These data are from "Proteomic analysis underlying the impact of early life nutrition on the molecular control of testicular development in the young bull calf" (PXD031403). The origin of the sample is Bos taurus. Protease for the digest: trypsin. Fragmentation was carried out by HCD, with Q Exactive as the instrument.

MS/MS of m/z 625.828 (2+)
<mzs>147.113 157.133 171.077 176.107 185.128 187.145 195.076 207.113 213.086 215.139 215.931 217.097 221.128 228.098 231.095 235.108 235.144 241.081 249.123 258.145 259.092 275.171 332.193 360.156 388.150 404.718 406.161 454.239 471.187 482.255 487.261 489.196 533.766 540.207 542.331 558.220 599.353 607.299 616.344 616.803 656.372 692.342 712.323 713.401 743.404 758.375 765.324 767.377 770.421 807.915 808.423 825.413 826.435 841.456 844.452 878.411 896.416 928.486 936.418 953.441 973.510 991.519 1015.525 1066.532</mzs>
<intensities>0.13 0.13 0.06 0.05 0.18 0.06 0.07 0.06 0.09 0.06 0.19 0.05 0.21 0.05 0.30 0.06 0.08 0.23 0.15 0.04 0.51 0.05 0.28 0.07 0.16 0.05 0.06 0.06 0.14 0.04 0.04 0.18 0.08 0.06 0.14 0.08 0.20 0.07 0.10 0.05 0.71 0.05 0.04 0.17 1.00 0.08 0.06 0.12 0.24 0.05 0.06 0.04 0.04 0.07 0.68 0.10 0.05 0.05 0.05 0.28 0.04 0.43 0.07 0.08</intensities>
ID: LAIGEGQQHQLG, probability 0.90
Mods: none; Elemental formula: C53H87N17O18; Matched intensity: 12%; Protein's organism: Bos taurus; Neutral mass: 1249.641 Da; Peptide ends: one end was not made by the enzyme
Fragment annotation:
454.239,y4
767.377,y7
896.416,y8
953.441,y9
1066.532,y10
533.766,y10^2
185.128,b2
878.411,y8-H2O
936.418,y9-NH3
157.133,a2